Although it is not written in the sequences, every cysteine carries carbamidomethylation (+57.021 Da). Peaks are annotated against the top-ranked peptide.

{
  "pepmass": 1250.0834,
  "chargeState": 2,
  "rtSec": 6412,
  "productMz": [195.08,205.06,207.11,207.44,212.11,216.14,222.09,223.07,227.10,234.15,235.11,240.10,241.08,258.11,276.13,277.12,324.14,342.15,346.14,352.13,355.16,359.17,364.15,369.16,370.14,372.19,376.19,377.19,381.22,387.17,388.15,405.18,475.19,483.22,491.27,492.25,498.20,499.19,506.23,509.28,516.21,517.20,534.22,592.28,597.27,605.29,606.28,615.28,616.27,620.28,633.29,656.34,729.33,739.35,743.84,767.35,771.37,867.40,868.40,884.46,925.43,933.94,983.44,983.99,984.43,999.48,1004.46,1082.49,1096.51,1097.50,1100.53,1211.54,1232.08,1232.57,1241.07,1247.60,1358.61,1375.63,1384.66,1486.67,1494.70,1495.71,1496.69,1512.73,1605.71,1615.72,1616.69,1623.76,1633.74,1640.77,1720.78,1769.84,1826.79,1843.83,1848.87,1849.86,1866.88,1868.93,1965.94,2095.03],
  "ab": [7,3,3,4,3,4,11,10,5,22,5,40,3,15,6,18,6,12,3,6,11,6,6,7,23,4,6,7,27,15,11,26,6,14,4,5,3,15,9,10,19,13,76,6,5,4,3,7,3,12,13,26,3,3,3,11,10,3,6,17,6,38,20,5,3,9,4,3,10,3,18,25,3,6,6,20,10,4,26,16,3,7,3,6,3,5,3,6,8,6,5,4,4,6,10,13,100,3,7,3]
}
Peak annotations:
* 1866.88 = y15
* 534.22 = b4
* 240.10 = b2-H2O
* 933.94 = y15++
* 381.22 = y3
* 1384.66 = y11
* 405.18 = b3
* 656.34 = y5
* 234.15 = y2
* 1247.60 = y10
* 516.21 = b4-H2O
* 1100.53 = y9
* 277.12 = internal-FE
* 884.46 = y7
* 258.11 = b2
* 387.17 = b3-H2O
* 483.22 = internal-PEQQ
* 517.20 = b4-NH3
* 1849.86 = y15-NH3
* 633.29 = b5
* 620.28 = internal-PEQQH
* 355.16 = internal-PEQ
* 388.15 = b3-NH3
* 767.35 = internal-PEQQHF
* 771.37 = y6
* 1848.87 = y15-H2O
* 509.28 = y4
* 999.48 = y8
* 506.23 = a4
* 615.28 = b5-H2O
* 1965.94 = y16
* 1495.71 = y12-NH3
* 377.19 = a3
* 1512.73 = y12
* 364.15 = internal-SFE
* 1843.83 = b15
* 925.43 = y15-NH3++
* 1241.07 = precursor-H2O++
* 276.13 = internal-FQ
* 376.19 = internal-FEV
* 1640.77 = y13
* 1623.76 = y13-NH3
* 492.25 = y4-NH3
* 235.11 = internal-SF
* 1615.72 = b13
* 227.10 = internal-PE
* 216.14 = y2-H2O
* 605.29 = a5
* 1826.79 = b15-NH3
* 491.27 = y4-H2O
* 1097.50 = b9-H2O
* 616.27 = b5-NH3
* 207.11 = internal-SF-CO
* 346.14 = internal-SFE-H2O
Matches: {"(+42.01)-QSFEVPEQQHFTDLDFQFSK": 0.85}
Calculated monoisotopic mass: 2498.1390 Da; Matched intensity: 72%; Protein: Egg-specific protein (693022, Q17219); Location: 522-541; Species: Bombyx mori; Residues whose order the peaks leave open: Q1-S2, P6-E7, S19-K20

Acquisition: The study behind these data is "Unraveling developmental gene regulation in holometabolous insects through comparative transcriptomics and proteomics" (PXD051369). The sample under study is from Bombyx mori. Conditions of this sample: material: whole animal; time: egg, freshly laid (white); stage: egg. The enzyme used for digestion was trypsin. Spectra from Orbitrap Exploris 480, fragmentation method HCD.